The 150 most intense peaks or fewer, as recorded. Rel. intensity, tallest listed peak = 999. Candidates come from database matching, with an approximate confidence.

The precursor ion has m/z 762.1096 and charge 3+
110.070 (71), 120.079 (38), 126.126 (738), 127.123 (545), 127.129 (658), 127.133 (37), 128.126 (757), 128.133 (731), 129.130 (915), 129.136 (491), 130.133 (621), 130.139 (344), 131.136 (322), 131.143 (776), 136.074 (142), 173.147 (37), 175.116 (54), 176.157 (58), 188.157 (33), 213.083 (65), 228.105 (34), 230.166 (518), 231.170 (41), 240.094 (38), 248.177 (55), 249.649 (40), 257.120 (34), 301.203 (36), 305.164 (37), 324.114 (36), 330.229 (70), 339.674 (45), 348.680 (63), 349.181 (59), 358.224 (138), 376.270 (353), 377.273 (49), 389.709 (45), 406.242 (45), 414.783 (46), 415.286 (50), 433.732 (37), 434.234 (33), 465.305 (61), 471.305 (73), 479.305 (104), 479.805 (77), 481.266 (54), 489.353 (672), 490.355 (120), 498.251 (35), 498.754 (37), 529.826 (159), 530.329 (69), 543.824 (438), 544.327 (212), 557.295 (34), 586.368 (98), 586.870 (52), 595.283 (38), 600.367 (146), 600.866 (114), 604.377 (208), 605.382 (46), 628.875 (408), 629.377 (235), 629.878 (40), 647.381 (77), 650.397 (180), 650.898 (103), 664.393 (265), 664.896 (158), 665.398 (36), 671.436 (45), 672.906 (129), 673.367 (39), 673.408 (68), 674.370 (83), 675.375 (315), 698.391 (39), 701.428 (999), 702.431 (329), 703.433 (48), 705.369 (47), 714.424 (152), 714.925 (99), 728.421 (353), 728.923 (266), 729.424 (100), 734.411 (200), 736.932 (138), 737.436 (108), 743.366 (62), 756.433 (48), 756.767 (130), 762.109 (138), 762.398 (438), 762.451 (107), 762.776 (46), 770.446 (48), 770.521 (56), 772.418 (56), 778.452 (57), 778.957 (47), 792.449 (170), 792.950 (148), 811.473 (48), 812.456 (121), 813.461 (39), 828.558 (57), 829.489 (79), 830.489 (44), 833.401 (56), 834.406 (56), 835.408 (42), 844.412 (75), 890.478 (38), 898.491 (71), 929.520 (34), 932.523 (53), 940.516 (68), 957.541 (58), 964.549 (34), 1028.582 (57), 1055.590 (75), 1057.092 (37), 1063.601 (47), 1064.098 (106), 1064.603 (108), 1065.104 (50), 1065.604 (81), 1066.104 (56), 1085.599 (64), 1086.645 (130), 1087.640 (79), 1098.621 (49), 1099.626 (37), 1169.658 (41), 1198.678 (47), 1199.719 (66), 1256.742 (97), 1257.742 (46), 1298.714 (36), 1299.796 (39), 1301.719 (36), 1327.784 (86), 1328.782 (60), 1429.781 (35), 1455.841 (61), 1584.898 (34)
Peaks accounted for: 701.428 is y4, 129.130 is reporter ion, 131.143 is reporter ion, 128.126 is reporter ion, 126.126 is reporter ion, 128.133 is reporter ion, 489.353 is y2, 127.129 is reporter ion, 130.133 is reporter ion, 127.123 is reporter ion, 230.166 is tag ion, 129.136 is reporter ion, 543.824 is b5^2+, 628.875 is b7^2+, 376.270 is y1, 728.421 is b9^2+, 130.139 is reporter ion, 702.431 is y4 13C, 131.136 is reporter ion, 728.923 is b9^2+ 13C, 664.393 is b8^2+, 629.377 is b7^2+ 13C, 544.327 is b5^2+ 13C, 604.377 is y3, 792.449 is b10^2+, 664.896 is b8^2+ 13C, 792.950 is b10^2+ 13C, 600.367 is b6^2+, 762.109 is precursor^3+, 358.224 is b1, 1086.645 is b5, 812.456 is y5-NH3, 490.355 is y2 13C, 600.866 is b6^2+ 13C, 479.305 is b4^2+, 729.424 is int LK(+229.16)EE, 586.368 is y3-H2O, 1256.742 is b7, 1327.784 is b8, 1087.640 is b5 13C, 829.489 is y5, 479.805 is b4^2+ 13C, 471.305 is b2, 898.491 is b12^2+, 330.229 is a1, 940.516 is y6-NH3, 1199.719 is b6, 213.083 is int PD, 1085.599 is y8, 1455.841 is b9, 1328.782 is b8 13C, 957.541 is y6, 1028.582 is y7, 828.558 is b3, 377.273 is y1 13C, 756.433 is precursor-NH3^3+, 703.433 is y4 13C2, 811.473 is y5-H2O, 1198.678 is y9, 1257.742 is b7 13C, 414.783 is b3^2+, 605.382 is y3 13C, 406.242 is y5-H2O^2+, 830.489 is y5 13C, 231.170 is tag ion 13C, 629.878 is b7^2+ 13C2, 813.461 is y5-NH3 13C, 127.133 is reporter ion, 665.398 is b8^2+ 13C2, 257.120 is int QQ
What it could be:
- (+229.16)-QLK(+229.16)EELGAQQPDLK(+229.16): 99%
Modified residues: a TMT 6/10/11-plex tag on the N-terminus, a TMT 6/10/11-plex tag on K3 and a TMT 6/10/11-plex tag on K14; Monoisotopic mass: 2283.3407 Da; Error: -14.7 ppm; Share of listed intensity explained: 73%; Cleavages seen: 13 of 13; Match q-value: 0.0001; Measured neutral mass: 2283.307 Da; Order taken from the database: none

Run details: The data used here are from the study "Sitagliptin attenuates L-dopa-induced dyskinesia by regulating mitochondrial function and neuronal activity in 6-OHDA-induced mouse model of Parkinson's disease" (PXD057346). In terms of species, the sample is from Mus musculus. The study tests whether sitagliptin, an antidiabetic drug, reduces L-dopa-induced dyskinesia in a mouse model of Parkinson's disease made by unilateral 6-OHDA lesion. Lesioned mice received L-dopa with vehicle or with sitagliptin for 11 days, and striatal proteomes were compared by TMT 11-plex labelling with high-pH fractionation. Sample conditions: run type: fraction series; material: striatum; mixed conditions: vehicle + L-dopa and sitagliptin + L-dopa; fraction: fraction 01. Digestion: trypsin. MS instrument: Orbitrap Exploris 240 | fragmentation: HCD.